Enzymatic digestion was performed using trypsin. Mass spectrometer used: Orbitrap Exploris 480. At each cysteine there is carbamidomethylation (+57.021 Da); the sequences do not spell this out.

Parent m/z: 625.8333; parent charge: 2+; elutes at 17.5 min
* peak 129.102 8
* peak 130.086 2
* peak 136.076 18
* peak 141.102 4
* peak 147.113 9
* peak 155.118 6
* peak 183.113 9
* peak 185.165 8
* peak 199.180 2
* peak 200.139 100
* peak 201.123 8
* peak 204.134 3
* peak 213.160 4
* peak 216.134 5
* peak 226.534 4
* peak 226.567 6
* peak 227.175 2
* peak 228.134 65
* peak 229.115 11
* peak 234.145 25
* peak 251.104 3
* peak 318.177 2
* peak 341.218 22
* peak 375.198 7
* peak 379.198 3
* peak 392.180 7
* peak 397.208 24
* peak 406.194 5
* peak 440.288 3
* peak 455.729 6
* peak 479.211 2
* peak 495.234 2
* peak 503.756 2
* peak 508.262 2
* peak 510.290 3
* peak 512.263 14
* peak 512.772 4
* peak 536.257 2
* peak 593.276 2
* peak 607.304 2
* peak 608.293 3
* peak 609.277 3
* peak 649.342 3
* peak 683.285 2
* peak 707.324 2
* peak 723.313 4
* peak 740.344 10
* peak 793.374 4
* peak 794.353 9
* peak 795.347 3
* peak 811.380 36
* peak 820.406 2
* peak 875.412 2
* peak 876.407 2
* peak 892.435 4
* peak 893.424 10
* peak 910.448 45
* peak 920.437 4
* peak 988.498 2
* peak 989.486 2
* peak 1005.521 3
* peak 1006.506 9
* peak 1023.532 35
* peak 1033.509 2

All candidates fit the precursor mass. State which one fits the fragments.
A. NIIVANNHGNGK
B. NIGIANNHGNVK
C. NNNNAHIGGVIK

NIIVANNHGNGK, listed as A.

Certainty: 99%
Ion assignments: 200.139 is a2, 228.134 is b2, 910.448 is y9, 811.380 is y8, 1023.532 is y10, 341.218 is b3, 740.344 is y7, 893.424 is y9-NH3, 147.113 is y1, 794.353 is y8-NH3, 1006.506 is y10-NH3, 129.102 is y1-H2O, 185.165 is int IV-CO, 375.198 is y4, 455.729 is y9++, 406.194 is y8++, 723.313 is y7-NH3, 213.160 is int IV, 204.134 is y2, 440.288 is b4, 609.277 is y6-NH3, 130.086 is y1-NH3, 199.180 is int II-CO, 503.756 is y10-NH3++, 318.177 is y3, 495.234 is y5-NH3, 227.175 is int II